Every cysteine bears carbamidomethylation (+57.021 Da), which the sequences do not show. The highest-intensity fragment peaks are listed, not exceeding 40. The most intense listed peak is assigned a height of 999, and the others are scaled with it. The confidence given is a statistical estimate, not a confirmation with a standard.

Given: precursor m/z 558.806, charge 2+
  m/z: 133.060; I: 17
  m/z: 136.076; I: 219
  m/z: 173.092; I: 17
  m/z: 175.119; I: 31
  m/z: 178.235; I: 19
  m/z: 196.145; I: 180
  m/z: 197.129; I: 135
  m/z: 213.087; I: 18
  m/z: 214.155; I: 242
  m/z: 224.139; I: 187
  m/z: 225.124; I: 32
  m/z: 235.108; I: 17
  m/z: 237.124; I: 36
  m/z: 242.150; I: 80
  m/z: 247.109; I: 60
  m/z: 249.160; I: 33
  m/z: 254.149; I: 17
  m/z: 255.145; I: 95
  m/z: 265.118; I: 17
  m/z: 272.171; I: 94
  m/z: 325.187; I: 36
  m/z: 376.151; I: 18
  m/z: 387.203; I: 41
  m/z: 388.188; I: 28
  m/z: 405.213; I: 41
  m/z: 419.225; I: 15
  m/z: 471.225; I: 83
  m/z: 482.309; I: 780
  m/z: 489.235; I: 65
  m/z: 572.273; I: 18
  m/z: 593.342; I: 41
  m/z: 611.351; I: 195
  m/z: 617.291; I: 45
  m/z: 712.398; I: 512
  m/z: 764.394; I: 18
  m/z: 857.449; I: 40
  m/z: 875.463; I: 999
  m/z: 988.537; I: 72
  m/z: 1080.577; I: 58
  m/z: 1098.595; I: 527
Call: QLYTEPLPR
Probability correct: 99%
Modifications: none
Monoisotopic mass: 1115.5975 Da
Backbone bonds with an ion: 7 of 8
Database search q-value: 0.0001
From protein: Saccharopine dehydrogenase-like oxidoreductase (LOC113496382, A0A7E5VSQ4)
Residues: 214-222
Order taken from the database: P6-L7
Explained peaks:
  m/z: 133.060; I: 17; label: unassigned
  m/z: 136.076; I: 219; label: imm. Y
  m/z: 173.092; I: 17; label: unassigned
  m/z: 175.119; I: 31; label: y1
  m/z: 178.235; I: 19; label: unassigned
  m/z: 196.145; I: 180; label: unassigned
  m/z: 197.129; I: 135; label: unassigned
  m/z: 213.087; I: 18; label: unassigned
  m/z: 214.155; I: 242; label: a2
  m/z: 224.139; I: 187; label: b2-18
  m/z: 225.124; I: 32; label: b2-17
  m/z: 235.108; I: 17; label: unassigned
  m/z: 237.124; I: 36; label: int. YT-28
  m/z: 242.150; I: 80; label: b2
  m/z: 247.109; I: 60; label: int. YT-18
  m/z: 249.160; I: 33; label: unassigned
  m/z: 254.149; I: 17; label: unassigned
  m/z: 255.145; I: 95; label: y2-17
  m/z: 265.118; I: 17; label: int. YT
  m/z: 272.171; I: 94; label: y2
  m/z: 325.187; I: 36; label: unassigned
  m/z: 376.151; I: 18; label: unassigned
  m/z: 387.203; I: 41; label: b3-18
  m/z: 388.188; I: 28; label: b3-17
  m/z: 405.213; I: 41; label: b3
  m/z: 419.225; I: 15; label: unassigned
  m/z: 471.225; I: 83; label: unassigned
  m/z: 482.309; I: 780; label: y4
  m/z: 489.235; I: 65; label: b4-17
  m/z: 572.273; I: 18; label: unassigned
  m/z: 593.342; I: 41; label: y5-18
  m/z: 611.351; I: 195; label: y5
  m/z: 617.291; I: 45; label: b5-18
  m/z: 712.398; I: 512; label: y6
  m/z: 764.394; I: 18; label: unassigned
  m/z: 857.449; I: 40; label: y7-18
  m/z: 875.463; I: 999; label: y7
  m/z: 988.537; I: 72; label: y8
  m/z: 1080.577; I: 58; label: unassigned
  m/z: 1098.595; I: 527; label: unassigned

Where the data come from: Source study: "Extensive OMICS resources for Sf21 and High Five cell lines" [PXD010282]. The study's record names Spodoptera frugiperda and Trichoplusia ni. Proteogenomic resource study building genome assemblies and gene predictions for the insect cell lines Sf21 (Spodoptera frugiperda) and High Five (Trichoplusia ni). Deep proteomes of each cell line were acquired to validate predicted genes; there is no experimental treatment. Conditions of this sample: strain: High Five; material: cells; extract: tryptic peptides, high pH reversed-phase prefractionated; method: MaxQuant Andromeda peak list, HCD FTMS. Enzyme: trypsin. Peaks come from MaxQuant's processed lists, in which most multiply charged fragments are given as 1+.